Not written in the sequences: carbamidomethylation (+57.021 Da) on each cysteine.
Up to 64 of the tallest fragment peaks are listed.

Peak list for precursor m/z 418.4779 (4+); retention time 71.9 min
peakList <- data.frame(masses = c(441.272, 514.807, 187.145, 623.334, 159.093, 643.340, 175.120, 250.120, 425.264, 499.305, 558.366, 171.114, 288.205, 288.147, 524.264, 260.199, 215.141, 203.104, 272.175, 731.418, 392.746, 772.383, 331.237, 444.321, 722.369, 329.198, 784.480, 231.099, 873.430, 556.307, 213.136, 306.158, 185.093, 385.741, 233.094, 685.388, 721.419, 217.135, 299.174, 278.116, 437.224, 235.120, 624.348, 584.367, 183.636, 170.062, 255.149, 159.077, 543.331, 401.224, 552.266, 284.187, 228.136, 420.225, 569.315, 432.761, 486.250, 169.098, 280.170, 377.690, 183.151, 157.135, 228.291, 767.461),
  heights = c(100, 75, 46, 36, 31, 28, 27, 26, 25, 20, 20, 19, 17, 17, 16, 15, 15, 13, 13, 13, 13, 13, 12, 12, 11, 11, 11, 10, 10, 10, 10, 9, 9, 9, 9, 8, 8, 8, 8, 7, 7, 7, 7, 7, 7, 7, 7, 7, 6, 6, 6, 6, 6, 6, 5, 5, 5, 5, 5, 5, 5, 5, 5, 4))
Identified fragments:
159.093 → immonium W
175.120 → y1
183.636 → b3-18(2+)
213.136 → y3(2+)
288.205 → y2
377.690 → y6-18(2+)
401.224 → WLT internal
425.264 → y3
437.224 → y7(2+)
499.305 → b4
556.307 → y4
643.340 → y5
685.388 → b5
772.383 → y6
873.430 → y7
Peptide candidates: {"RKVDWLTESMHLR": 0.99}
Molecular formula: C73H119N23O20S | Monoisotopic mass: 1669.8722 Da | Mass error: +6.1 ppm | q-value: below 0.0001 | Organism: Bombyx mori | Order taken from the database: R1-D4

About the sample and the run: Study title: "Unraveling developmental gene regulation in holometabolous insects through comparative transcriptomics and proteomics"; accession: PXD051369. This one is from Bombyx mori. Recorded for this sample: material: whole animal; time: egg, freshly laid (white); stage: egg. Digestion enzyme: trypsin. MS instrument: Orbitrap Exploris 480 | fragmentation: HCD.